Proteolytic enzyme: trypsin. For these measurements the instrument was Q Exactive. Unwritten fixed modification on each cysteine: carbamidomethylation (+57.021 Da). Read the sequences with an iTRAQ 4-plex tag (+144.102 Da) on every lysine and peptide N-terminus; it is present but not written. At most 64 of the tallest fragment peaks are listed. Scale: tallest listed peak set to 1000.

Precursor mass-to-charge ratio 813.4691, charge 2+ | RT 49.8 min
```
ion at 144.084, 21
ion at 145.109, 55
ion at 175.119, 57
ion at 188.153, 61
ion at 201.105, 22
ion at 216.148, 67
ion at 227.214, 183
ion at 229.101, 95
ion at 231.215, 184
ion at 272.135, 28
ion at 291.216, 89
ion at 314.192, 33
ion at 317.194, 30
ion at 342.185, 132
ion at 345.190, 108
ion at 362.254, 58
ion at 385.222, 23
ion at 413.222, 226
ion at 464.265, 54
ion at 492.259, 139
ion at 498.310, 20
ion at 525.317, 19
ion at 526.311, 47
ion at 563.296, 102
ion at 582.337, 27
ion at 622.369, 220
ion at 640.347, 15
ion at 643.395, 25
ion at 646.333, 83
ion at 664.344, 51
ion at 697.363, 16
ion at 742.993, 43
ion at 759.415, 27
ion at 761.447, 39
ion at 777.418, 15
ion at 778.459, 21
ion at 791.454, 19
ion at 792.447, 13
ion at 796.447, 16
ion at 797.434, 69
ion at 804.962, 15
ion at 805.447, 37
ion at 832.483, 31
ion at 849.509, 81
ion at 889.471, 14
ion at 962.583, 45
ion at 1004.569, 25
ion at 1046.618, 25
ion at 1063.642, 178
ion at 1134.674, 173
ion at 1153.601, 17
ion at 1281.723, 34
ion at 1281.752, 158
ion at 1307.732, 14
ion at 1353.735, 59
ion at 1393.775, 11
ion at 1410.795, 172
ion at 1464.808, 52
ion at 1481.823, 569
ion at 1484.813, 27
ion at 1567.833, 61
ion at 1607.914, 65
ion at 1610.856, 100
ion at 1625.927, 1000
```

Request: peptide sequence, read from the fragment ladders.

Precursor record: m/z 813.4691 | charge 2+ | neutral mass 1624.924 Da.

y series, reading in from the C-terminus, initial value water plus a proton (19.018):
y1 291.216: +272.198 = K(+144.10)
y2 362.254: +71.038 = A
y3 525.317: +163.063 = Y
y4 622.369: +97.052 = P
y6 849.509: +227.140 = tentatively A + R, or L/I + N, or Q + V, order unknown
y8 1063.642: +214.133 = tentatively L/I + T, order unknown
y9 1134.674: +71.032 = A
y10 1281.752: +147.078 = F
y11 1410.795: +129.043 = E
The whole peptide (MH+) lies 215.14 above the last y ion, matching A with the terminal +144.10

Stepping through the b ions from the N-terminus, beginning from a proton (1.007):
b1 216.148: +215.141 = A with the terminal +144.10
b2 345.190: +129.042 = E
b3 492.259: +147.069 = F
b4 563.296: +71.037 = A
b5 664.344: +101.048 = T
b? 1004.569: +340.225 = a gap that this step does not resolve

Across the two ladders, b 664.344 to the complement of y 849.509: 113.09 = L/I

Reading, N- to C-terminus: AEFATL(227.140 Da)PYAK (unresolved stretches are given as masses). L stands for leucine or isoleucine, which have the same mass.

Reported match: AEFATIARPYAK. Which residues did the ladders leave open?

227.140 = AR (calculated 227.138)
Peptide mass: 1624.918 Da (calculated).

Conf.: secure
Identified fragments:
mz,ion
291.216,y1
362.254,y2
525.317,y3
622.369,y4
849.509,y6
1063.642,y8
1134.674,y9
1281.752,y10
1410.795,y11
216.148,b1
345.190,b2
492.259,b3
563.296,b4
664.344,b5
1004.569,b8
761.447,y5-NH3
832.483,y6-NH3
1046.618,y8-NH3
1393.775,y11-NH3
646.333,b5-H2O
759.415,b6-H2O
188.153,a1
317.194,a2
464.265,a3
804.962,parent-NH3 2+
1625.927,parent
145.109,whole tag